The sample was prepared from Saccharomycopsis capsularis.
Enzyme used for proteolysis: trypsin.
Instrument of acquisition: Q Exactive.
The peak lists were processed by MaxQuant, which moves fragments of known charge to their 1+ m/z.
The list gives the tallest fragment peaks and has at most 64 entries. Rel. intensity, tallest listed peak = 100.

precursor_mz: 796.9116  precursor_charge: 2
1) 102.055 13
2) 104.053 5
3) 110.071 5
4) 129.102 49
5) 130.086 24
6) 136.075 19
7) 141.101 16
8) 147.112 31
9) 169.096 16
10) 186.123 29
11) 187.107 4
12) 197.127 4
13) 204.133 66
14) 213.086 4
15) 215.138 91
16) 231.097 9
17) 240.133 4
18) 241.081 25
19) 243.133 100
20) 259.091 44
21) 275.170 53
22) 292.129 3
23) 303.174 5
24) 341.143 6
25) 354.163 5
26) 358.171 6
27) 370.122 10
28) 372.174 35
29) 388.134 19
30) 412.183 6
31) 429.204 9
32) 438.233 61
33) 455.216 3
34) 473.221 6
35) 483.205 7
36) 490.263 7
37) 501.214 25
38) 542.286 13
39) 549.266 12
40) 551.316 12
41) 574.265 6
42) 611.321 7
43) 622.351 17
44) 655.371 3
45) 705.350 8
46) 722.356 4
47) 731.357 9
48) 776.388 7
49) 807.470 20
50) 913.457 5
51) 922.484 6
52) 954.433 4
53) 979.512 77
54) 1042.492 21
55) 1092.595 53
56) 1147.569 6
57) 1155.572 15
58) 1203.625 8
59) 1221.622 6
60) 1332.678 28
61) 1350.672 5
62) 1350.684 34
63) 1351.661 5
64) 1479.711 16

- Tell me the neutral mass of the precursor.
  1591.809 Da, calculated as (m/z − 1.00728) × 2.

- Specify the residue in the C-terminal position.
  Lysine (K)

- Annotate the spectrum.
  m/z 147.11: y1
m/z 204.13: y2
m/z 275.17: y3
m/z 438.23: y4
m/z 551.32: y5
m/z 622.35: y6
m/z 807.47: y7
m/z 922.48: y8
m/z 979.51: y9
m/z 490.26: y9²⁺
m/z 1092.60: y10
m/z 1221.62: y11
m/z 611.32: y11²⁺
m/z 1350.68: y12
m/z 1479.71: y13
m/z 243.13: b2
m/z 372.17: b3
m/z 501.21: b4
m/z 1042.49: b9
m/z 1155.57: b10
m/z 129.10: y1-H2O
m/z 130.09: y1-NH3
m/z 186.12: y2-H2O
m/z 187.11: y2-NH3
m/z 1203.63: y11-H2O
m/z 1332.68: y12-H2O
m/z 731.36: y13-H2O²⁺
m/z 354.16: b3-H2O
m/z 483.21: b4-H2O
m/z 954.43: b8-NH3
m/z 215.14: a2
m/z 473.22: a4
m/z 231.10: int. EE-CO
m/z 241.08: int. EE-H2O
m/z 259.09: int. EE
m/z 292.13: int. YAG
m/z 358.17: int. GDK[+57.0215]
m/z 370.12: int. EEE-H2O
m/z 388.13: int. EEE
m/z 429.20: int. GDK[+57.0215]A
m/z 102.06: imm E
m/z 136.08: imm Y

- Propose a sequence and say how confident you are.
  IEEELGDK[+57.0215]AIYAGK
Estimated probability: 90%